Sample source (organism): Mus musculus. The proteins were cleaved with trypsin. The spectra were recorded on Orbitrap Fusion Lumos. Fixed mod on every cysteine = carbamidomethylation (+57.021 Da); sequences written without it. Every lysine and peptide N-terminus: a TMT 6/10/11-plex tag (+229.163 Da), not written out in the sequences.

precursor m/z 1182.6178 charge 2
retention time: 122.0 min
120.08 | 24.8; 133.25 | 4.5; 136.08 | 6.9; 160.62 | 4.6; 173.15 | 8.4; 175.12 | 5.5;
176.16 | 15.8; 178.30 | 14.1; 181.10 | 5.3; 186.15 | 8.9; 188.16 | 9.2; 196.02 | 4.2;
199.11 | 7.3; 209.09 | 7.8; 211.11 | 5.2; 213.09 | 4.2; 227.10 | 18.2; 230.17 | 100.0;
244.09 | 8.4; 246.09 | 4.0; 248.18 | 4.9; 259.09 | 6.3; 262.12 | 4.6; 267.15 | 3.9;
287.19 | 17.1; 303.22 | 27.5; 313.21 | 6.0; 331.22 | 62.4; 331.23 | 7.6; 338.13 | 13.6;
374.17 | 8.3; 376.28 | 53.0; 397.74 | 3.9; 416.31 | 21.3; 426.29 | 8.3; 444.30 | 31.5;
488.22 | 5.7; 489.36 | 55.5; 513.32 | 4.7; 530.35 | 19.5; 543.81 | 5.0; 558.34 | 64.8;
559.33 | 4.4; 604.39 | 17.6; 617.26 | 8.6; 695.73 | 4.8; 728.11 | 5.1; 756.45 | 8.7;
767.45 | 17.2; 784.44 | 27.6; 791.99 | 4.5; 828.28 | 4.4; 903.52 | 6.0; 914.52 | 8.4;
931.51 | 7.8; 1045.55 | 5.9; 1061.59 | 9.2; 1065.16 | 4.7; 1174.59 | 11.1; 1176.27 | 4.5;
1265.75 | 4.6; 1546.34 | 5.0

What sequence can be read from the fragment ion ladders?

With a charge of 2+, the precursor at m/z 1182.6178 amounts to 2363.221 Da as a neutral molecule.

y series, C-terminal end first, starting from the mass of water plus a proton (19.018):
y1 376.28: +357.26 = K(+229.16)
y2 489.36: +113.08 = L/I
y3 604.39: +115.03 = D
y4 767.45: +163.06 = Y
y5 914.52: +147.07 = F
y6 1061.59: +147.07 = F
From the final y ion to the full peptide (MH+): 1302.64 = an unread stretch

For the b series, read from the N-terminus and start from a proton (1.007):
b1 331.22: +330.21 = T with the terminal +229.16
b2 444.30: +113.08 = L/I
b3 558.34: +114.04 = N
b5 784.44: +226.10 = a gap that fits E + P (order open)
b6 931.51: +147.07 = F
b7 1045.55: +114.04 = N
b8 1174.59: +129.04 = E

Across the two ladders, b 1174.59 to the complement of y 1061.59: 129.06 = E

Combined: TLN<226.10>FNEEFFYDLK. These steps give only the mass of each gap. L = Leu or Ile.

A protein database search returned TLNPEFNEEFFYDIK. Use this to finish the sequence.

Gap 226.10 -> PE (226.095)
Whole peptide: calculated 2363.209 Da, measured 2363.221.

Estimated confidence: 99%
What each peak is:
376.28 → y1+
489.36 → y2+
604.39 → y3+
767.45 → y4+
914.52 → y5+
1061.59 → y6+
331.22 → b1+
444.30 → b2+
558.34 → b3+
784.44 → b5+
931.51 → b6+
1045.55 → b7+
1174.59 → b8+
426.29 → b2-H2O+
303.22 → a1+
416.31 → a2+
530.35 → a3+
756.45 → a5+
903.52 → a6+
199.11 → internal-PE-CO
209.09 → internal-PE-H2O
227.10 → internal-PE
244.09 → internal-NE
259.09 → internal-EE
262.12 → internal-FN
374.17 → internal-PEF
488.22 → internal-NPEF
617.26 → internal-PEFNE
120.08 → immonium F
136.08 → immonium Y
230.17 → cleaved tag